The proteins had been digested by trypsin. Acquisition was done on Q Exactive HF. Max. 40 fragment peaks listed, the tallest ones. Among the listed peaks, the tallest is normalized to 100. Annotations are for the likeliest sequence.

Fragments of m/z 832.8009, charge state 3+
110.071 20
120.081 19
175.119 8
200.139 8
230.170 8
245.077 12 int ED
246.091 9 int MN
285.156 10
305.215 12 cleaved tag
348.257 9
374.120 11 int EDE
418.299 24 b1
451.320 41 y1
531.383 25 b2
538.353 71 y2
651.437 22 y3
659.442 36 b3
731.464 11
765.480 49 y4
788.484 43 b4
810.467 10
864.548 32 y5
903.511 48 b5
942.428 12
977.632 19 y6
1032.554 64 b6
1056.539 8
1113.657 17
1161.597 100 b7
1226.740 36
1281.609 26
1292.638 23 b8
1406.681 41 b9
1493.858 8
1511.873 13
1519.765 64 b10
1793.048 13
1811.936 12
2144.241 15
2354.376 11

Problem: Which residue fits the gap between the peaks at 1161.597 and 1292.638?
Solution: The step is 131.041; methionine (M) has residue mass 131.040 and matches it.

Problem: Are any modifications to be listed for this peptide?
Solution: Yes, it has a TMTpro tag on the N-terminus and a TMTpro tag on K16.

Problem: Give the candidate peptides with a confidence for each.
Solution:
1) [+304.2071]-LLQEDEEMNILVNLSK[+304.2071] - very strong, 99%